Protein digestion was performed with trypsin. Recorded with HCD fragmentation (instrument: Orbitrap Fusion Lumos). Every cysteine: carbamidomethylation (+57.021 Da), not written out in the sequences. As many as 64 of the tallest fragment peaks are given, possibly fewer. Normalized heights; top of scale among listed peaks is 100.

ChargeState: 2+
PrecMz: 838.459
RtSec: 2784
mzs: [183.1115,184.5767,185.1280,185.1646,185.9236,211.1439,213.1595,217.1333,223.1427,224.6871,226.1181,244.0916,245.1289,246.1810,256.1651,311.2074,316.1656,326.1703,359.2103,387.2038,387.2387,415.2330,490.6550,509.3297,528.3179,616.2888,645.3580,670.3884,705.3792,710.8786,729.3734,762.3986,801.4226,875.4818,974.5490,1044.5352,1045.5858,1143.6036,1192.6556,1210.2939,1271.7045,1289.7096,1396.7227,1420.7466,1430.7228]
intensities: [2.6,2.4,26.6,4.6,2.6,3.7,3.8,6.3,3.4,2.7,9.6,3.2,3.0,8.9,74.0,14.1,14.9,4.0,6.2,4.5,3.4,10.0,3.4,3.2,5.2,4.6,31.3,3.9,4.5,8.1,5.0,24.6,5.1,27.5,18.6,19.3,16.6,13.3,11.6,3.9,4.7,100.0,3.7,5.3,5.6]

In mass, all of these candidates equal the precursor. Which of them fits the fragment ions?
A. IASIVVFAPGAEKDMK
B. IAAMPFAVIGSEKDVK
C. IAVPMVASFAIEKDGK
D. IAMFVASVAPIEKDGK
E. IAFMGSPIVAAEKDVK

B, peptide IAAMPFAVIGSEKDVK. b and y ion matches: 1 for A, 15 for B, 1 for C, 2 for D and 3 for E.

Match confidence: 99%
Matched peaks:
b2 185.1280
internal-VI-CO 185.1646
internal-VI 213.1595
internal-PF-CO 217.1333
internal-PF 245.1289
y2 246.1810
b3 256.1651
internal-PFA 316.1656
a4 359.2103
b4 387.2038
internal-PFAV 415.2330
internal-PFAVI 528.3179
y12^2+ 645.3580
y6 705.3792
y13^2+ 710.8786
y7 762.3986
y8 875.4818
y9 974.5490
y10 1045.5858
y11 1192.6556
y12-H2O 1271.7045
y12 1289.7096
y13 1420.7466
b14 1430.7228